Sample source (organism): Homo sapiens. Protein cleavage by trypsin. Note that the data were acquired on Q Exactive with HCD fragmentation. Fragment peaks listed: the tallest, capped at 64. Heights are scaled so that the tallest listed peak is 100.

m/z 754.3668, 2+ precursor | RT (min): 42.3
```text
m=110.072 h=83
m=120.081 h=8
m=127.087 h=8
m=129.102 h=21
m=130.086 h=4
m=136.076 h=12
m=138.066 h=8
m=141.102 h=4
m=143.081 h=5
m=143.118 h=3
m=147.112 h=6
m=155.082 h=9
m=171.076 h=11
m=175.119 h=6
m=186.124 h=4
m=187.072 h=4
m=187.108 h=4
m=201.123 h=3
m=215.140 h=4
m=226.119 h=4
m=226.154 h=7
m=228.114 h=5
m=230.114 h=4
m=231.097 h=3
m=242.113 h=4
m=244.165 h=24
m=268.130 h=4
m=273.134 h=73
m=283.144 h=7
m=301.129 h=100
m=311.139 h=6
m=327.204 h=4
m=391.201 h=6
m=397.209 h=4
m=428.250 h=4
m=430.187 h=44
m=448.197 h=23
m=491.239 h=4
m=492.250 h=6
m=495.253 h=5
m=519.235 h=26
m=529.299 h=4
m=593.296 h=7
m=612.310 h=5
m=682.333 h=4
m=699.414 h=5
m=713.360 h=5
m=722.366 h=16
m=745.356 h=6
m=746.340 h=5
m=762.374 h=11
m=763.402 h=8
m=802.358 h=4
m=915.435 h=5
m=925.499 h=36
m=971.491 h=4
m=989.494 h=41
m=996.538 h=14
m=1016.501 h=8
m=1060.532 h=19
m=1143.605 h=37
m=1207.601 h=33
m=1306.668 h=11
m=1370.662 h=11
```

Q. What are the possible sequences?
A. HYFAPEGLTTM[Oxidation]PK
ID confidence: 99%

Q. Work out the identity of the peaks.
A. {"110.072": "Imm-H", "120.081": "Imm-F", "129.102": "y1-18", "130.086": "y1-17", "136.076": "Imm-Y", "147.112": "y1", "187.072": "internal EG", "215.140": "internal LT", "226.154": "y2-18", "244.165": "y2", "273.134": "a2", "283.144": "internal YF-28", "301.129": "b2", "311.139": "internal YF", "327.204": "y3-64", "391.201": "y3", "397.209": "internal PEGL", "428.250": "y4-64", "430.187": "b3-18", "448.197": "b3", "491.239": "a4", "492.250": "y4", "495.253": "y9^2", "519.235": "b4", "529.299": "y5-64", "593.296": "y5", "722.366": "precursor-64^2", "745.356": "precursor-18^2", "763.402": "y7", "802.358": "b7", "915.435": "b8", "925.499": "y9-64", "971.491": "y9-18", "989.494": "y9", "996.538": "y10-64", "1060.532": "y10", "1143.605": "y11-64", "1207.601": "y11", "1306.668": "y12-64", "1370.662": "y12"}

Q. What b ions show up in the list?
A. b2, b3, b4, b7 and b8.

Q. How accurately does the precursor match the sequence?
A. m/z calculated: 754.3661. Resulting error: +0.9 ppm.

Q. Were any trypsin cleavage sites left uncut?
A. There are none.

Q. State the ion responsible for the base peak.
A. You are looking at b2 at m/z 301.129, which corresponds to the first 2 residues (HY), charge 1+.